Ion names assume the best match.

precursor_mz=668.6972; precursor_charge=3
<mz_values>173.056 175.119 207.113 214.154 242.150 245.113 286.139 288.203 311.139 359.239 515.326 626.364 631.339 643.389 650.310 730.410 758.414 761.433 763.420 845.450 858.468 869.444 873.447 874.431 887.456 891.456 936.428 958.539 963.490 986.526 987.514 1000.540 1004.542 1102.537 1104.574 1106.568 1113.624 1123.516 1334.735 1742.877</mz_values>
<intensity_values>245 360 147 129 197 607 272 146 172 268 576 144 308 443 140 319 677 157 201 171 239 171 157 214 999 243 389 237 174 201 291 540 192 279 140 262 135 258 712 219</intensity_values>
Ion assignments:
175.12 y1 +R
288.20 y2 +L
359.24 y3 +A
515.33 y5 +GV
643.39 y6 +Q
758.41 y7 +D
887.46 y8 +E
1000.54 y9 +L
1113.62 y10 +L
242.15 b2 +QI
891.46 b8
1004.54 b9 +L
626.36 y6-NH3
869.44 y8-H2O
873.45 b8-H2O
874.43 b8-NH3
986.53 b9-H2O
987.51 b9-NH3
214.15 a2
Assignment: QISKDYGVLLEDQGVALR
Match confidence: 0.99
Modified residues: none
Monoisotopic mass: 2003.0688 Da
Precursor mass error: +0.5 ppm
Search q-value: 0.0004

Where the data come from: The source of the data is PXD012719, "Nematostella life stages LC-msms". Material from Nematostella vectensis was analysed. Cleavage enzyme: trypsin. These spectra were measured on Q Exactive. The peak lists were processed by MaxQuant, which moves fragments of known charge to their 1+ m/z.